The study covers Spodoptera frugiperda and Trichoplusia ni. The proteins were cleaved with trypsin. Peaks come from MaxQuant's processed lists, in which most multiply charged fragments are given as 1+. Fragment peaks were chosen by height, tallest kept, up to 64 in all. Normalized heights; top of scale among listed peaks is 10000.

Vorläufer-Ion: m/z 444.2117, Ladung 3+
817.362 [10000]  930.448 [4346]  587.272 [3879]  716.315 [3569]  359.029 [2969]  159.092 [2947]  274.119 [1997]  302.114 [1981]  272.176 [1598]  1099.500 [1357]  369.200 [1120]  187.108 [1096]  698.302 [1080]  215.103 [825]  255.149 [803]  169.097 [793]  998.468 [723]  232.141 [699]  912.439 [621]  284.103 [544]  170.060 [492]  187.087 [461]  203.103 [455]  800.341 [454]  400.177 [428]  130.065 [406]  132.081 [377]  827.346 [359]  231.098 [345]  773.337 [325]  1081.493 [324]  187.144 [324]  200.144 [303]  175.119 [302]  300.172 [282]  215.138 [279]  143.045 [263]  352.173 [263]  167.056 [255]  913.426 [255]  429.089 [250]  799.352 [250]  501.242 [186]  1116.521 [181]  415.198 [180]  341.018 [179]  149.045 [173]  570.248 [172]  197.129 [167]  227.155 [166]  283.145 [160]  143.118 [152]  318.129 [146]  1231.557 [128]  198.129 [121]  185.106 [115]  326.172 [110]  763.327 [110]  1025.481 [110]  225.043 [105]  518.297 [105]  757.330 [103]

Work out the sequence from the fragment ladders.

The precursor at m/z 444.2117 with charge 3+ has a neutral mass of 1329.613 Da.

y ions, from the C-terminus, starting at water plus a proton (19.018):
y1 175.119: +156.101 = R
y2 232.141: +57.022 = G
y3 369.200: +137.059 = H
y5 587.272: +218.072 = a gap (could be A + M(+15.99), or M + S, in either order)
y6 716.315: +129.043 = E
y7 817.362: +101.047 = T
y8 930.448: +113.086 = L/I
y9 1116.521: +186.073 = W
y10 1231.557: +115.036 = D
The gap from the last y ion to the whole peptide (MH+) is 99.06, which corresponds to V

That gives VDWLTE<gap 218.072>HGR; these steps do not settle the rest. I and L are not distinguished.

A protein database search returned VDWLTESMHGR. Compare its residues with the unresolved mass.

- SM: calculated 218.073, observed 218.072
Total: 1329.614 Da calculated, 1329.613 Da from the precursor.

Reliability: 0.99
Labelled peaks: 175.119 = y1 +R; 232.141 = y2 +G; 369.200 = y3 +H; 185.106 = y3^2+; 587.272 = y5 +SM; 716.315 = y6 +E; 817.362 = y7 +T; 930.448 = y8 +L; 1116.521 = y9 +W; 1231.557 = y10 +D; 215.103 = b2 +VD; 352.173 = y3-NH3; 570.248 = y5-NH3; 698.302 = y6-H2O; 799.352 = y7-H2O; 800.341 = y7-NH3; 400.177 = y7-H2O^2+; 912.439 = y8-H2O; 913.426 = y8-NH3; 187.108 = a2; 187.144 = LT-CO internal; 197.129 = LT-H2O internal; 203.103 = TE-CO internal; 215.138 = LT internal; 231.098 = TE internal; 272.176 = WL-CO internal; 274.119 = DW-CO internal; 300.172 = WL internal; 302.114 = DW internal; 318.129 = TES internal; 415.198 = DWL internal; 159.092 = immonium W